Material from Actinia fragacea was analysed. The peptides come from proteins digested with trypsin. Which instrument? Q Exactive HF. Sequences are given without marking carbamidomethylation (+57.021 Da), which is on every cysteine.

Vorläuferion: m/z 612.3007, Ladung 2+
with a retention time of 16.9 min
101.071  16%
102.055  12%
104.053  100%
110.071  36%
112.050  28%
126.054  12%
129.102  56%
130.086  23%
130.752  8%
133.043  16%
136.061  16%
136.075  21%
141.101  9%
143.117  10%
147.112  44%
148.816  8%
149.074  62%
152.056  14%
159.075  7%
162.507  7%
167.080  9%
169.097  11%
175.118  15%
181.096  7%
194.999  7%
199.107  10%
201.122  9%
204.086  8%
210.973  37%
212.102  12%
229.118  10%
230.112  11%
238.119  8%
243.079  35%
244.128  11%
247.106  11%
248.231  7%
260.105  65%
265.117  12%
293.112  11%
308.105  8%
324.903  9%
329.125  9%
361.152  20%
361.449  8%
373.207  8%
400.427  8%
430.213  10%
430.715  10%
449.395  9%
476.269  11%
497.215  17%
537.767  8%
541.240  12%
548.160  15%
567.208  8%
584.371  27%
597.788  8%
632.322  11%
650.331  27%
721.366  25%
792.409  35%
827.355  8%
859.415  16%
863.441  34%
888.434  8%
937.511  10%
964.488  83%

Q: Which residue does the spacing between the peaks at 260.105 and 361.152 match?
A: The peaks are 101.047 apart, matching threonine (T) with residue mass 101.048.

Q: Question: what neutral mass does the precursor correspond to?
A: It comes to 1222.587 Da, via (m/z − 1.00728) × 2.

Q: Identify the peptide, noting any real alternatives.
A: MQTAAASSSLEK (prob. 0.99)

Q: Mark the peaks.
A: {"104.053": "immonium M", "964.488": "y10", "260.105": "b2", "129.102": "y1-H2O", "147.112": "y1", "243.079": "b2-NH3", "792.409": "y8", "863.441": "y9", "650.331": "y6", "721.366": "y7", "130.086": "y1-NH3", "361.152": "b3", "101.071": "immonium Q", "102.055": "immonium E", "212.102": "internal QT-H2O", "230.112": "internal QT", "244.128": "internal TAA", "476.269": "y4", "632.322": "y6-H2O", "201.122": "internal SL", "537.767": "y11-H2O^2+", "159.075": "internal AS"}

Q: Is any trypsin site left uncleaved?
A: None present.

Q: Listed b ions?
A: b2 and b3.

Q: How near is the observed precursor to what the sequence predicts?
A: Theory gives m/z 612.3005; the error is then +0.4 ppm.